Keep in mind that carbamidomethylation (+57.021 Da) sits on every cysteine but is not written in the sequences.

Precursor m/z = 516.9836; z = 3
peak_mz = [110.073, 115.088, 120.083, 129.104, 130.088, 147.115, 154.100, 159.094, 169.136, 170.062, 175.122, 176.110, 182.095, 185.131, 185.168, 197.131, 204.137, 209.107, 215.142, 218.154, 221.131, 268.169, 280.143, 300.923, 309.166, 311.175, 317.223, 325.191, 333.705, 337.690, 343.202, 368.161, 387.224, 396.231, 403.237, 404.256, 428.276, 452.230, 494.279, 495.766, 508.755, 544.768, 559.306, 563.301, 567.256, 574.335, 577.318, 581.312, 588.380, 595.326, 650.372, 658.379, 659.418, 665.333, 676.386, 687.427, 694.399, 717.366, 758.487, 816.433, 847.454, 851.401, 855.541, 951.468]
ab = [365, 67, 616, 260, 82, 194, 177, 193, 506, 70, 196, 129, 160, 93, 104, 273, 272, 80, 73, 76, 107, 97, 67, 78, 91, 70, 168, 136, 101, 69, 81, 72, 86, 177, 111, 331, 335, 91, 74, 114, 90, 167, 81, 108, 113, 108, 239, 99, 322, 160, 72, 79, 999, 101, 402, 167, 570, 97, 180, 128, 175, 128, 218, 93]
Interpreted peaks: [(147.115, "y1 +K"), (204.137, "y2 +G"), (317.223, "y3 +L"), (404.256, "y4 +S"), (588.380, "y6 +AL"), (659.418, "y7 +A"), (758.487, "y8 +V"), (855.541, "y9 +P"), (428.276, "y9++"), (185.131, "b2 +IA"), (494.279, "b5 +AHT"), (595.326, "b6 +T"), (694.399, "b7 +V"), (396.231, "b8++ +P"), (129.104, "y1-H2O"), (130.088, "y1-NH3"), (577.318, "b6-H2O"), (676.386, "b7-H2O"), (169.136, "internal VP-CO"), (197.131, "internal VP"), (209.107, "internal AH"), (268.169, "internal PVA"), (280.143, "internal AAH"), (343.202, "internal AALS"), (110.073, "imm H")]
Proposed sequence: IAAHTTVPVAALSLGK
How sure: confident
Alternatives: none in contention
Modifications: none
Elemental formula: C70H121N19O20
Calculated mass: 1547.9035 Da
Precursor error: +16.4 ppm
Intensity explained: 58%
Cleavages seen: 11 of 15
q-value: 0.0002
Measured neutral mass: 1547.929 Da

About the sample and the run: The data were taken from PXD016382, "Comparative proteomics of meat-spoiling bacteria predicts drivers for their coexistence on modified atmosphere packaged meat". Conditions of this sample: material: bacterial cells; medium: meat simulation medium; time: exponential growth phase. Enzymatic digestion was performed using trypsin. The mass spectrometer used was Q Exactive HF-X, with HCD as the fragmentation method.